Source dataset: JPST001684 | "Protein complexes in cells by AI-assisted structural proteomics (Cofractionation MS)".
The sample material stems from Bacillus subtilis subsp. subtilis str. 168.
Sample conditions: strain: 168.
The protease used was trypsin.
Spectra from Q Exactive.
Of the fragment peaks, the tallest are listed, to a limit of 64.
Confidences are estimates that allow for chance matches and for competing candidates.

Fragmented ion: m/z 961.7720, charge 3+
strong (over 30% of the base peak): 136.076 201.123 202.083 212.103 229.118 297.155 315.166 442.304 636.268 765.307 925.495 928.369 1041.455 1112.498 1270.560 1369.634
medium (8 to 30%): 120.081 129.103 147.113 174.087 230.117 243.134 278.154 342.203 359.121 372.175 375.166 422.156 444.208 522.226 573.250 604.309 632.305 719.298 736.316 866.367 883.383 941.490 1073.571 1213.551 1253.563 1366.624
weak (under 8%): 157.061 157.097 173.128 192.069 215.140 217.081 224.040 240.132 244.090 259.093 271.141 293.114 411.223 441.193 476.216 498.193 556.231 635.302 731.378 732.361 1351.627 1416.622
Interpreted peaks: 147.113: y1; 278.154: y2; 522.226: y4; 636.268: y5; 765.307: y6; 928.369: y7; 1041.455: y8; 1112.498: y9; 1213.551: y10; 1270.560: y11; 1369.634: y12; 202.083: b2; 315.166: b3; 444.208: b4; 573.250: b5; 736.316: b6; 883.383: b7; 129.103: y1-H2O; 1351.627: y12-H2O; 297.155: b3-H2O; 556.231: b5-NH3; 866.367: b7-NH3; 174.087: a2; 157.097: int. GV; 173.128: int. SI-CO; 201.123: int. SI; 212.103: int. PN; 215.140: int. IE-CO; 243.134: int. IE; 244.090: int. EN; 259.093: int. EE; 293.114: int. EY; 359.121: int. END; 372.175: int. IEE; 375.166: int. PNY; 422.156: int. EEY; 476.216: int. PNYT; 632.305: int. PNYTGV; 120.081: immonium F; 136.076: immonium Y
Top candidate: NSIEEYFPNYTGVVGTALYENDEMK
Probability correct: 99%
Calculated mass: 2882.2957 Da
Matched intensity: 78%
Bonds covered: 17 of 24
Neutral mass: 2882.294 Da
Order taken from the database: N1-S2, P8-V13, D22-E23